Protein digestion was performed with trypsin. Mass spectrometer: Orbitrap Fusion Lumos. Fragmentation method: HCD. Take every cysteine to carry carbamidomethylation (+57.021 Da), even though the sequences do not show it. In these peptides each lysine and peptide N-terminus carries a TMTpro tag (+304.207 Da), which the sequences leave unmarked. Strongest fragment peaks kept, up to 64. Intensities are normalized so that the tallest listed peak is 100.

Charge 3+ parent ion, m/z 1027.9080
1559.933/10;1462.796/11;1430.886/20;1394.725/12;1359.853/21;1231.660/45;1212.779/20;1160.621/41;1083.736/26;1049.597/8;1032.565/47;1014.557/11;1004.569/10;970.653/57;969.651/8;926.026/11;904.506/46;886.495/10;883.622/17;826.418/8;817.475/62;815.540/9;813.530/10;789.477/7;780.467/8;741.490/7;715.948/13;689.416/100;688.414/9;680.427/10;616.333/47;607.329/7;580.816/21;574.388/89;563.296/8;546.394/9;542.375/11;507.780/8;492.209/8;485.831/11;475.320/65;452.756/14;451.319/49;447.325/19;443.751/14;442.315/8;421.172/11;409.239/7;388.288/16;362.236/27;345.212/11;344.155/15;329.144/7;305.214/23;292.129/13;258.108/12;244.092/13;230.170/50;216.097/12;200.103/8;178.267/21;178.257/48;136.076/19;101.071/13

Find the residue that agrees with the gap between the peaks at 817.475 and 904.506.
Between the peaks lies a gap of 87.031, matching serine (S), for which the residue mass is 87.032.

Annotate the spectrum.
- 451.32: y(1)
- 883.62: y(2)
- 442.32: y(2)++
- 970.65: y(3)
- 485.83: y(3)++
- 1083.74: y(4)
- 542.38: y(4)++
- 1212.78: y(5)
- 1359.85: y(6)
- 680.43: y(6)++
- 1430.89: y(7)
- 715.95: y(7)++
- 1559.93: y(8)
- 780.47: y(8)++
- 926.03: y(10)++
- 362.24: b(1)
- 475.32: b(2)
- 574.39: b(3)
- 689.42: b(4)
- 817.48: b(5)
- 904.51: b(6)
- 1032.57: b(7)
- 1160.62: b(8)
- 1231.66: b(9)
- 1394.73: b(10)
- 886.50: b(6)-H2O
- 1014.56: b(7)-H2O
- 447.33: a(2)
- 546.39: a(3)
- 789.48: a(5)
- 1004.57: a(7)
- 200.10: internal-QA
- 216.10: internal-QS
- 244.09: internal-DQ
- 258.11: internal-QE
- 292.13: internal-YQ
- 329.14: internal-QEA
- 344.16: internal-QSQ
- 421.17: internal-YQE
- 492.21: internal-AYQE
- 101.07: Q immonium
- 136.08: Y immonium
- 305.21: intact tag

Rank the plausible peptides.
GIVDQSQQAYQEAFEISKK, very strong

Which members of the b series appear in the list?
b1, b2, b3, b4, b5, b6, b7, b8, b9 and b10.

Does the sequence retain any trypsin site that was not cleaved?
missed=1; after K18.

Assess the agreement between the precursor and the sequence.
The calculated value is m/z 1027.9061, and the resulting error is +1.9 ppm.

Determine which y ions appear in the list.
y1, y2, y3, y4, y5, y6, y7, y8 and y10.